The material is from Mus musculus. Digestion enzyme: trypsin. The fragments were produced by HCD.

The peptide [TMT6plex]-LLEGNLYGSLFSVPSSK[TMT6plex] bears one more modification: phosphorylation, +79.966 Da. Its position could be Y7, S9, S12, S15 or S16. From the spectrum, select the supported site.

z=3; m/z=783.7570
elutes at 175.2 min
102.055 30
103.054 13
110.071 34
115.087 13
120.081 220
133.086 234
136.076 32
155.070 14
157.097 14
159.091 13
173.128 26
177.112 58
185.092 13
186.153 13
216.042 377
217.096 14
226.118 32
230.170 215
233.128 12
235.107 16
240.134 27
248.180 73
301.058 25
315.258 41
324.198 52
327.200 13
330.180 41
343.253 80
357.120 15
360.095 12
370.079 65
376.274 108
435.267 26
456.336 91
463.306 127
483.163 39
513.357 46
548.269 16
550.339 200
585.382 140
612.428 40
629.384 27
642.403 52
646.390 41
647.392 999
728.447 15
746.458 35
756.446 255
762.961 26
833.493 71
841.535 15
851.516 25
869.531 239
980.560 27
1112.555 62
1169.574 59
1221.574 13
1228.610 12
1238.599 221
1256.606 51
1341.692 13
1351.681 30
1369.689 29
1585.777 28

When tested against b7 at 1112.555 and b8 at 1169.574, the placement at Y7 holds and the placement at S9 does not. Placement on Y7 fits y6 at 833.493, b7 at 1112.555 and b8 at 1169.574; placement on S12 does not. Localization to Y7 is in line with y3 at 550.339, y4 at 647.392 and y6 at 833.493; localization to S15 is not. The modified site is Y7, giving [TMT6plex]-LLEGNLY[Phospho]GSLFSVPSSK[TMT6plex].

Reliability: very strong
Peak annotations: 102.06 -> imm(E) | 120.08 -> imm(F) | 136.08 -> imm(Y) | 157.10 -> internal-PS-CO | 185.09 -> internal-PS | 216.04 -> imm(Y(ph)) | 217.10 -> internal-FS-H2O | 230.17 -> cleaved tag | 235.11 -> internal-FS | 301.06 -> internal-Y[Phospho]G | 315.26 -> a1 | 324.20 -> y4++ | 343.25 -> b1 | 357.12 -> internal-LY[Phospho] | 376.27 -> y1 | 456.34 -> b2 | 463.31 -> y2 | 550.34 -> y3 | 585.38 -> b3 | 629.38 -> y4-H2O | 642.40 -> b4 | 647.39 -> y4 | 728.45 -> y5-H2O | 746.46 -> y5 | 756.45 -> b5 | 833.49 -> y6 | 841.54 -> a6 | 851.52 -> b6-H2O | 869.53 -> b6 | 980.56 -> y7 | 1112.56 -> b7 | 1169.57 -> b8 | 1228.61 -> a9 | 1238.60 -> b9-H2O | 1256.61 -> b9 | 1341.69 -> a10 | 1351.68 -> b10-H2O | 1369.69 -> b10 | 1585.78 -> b12-H2O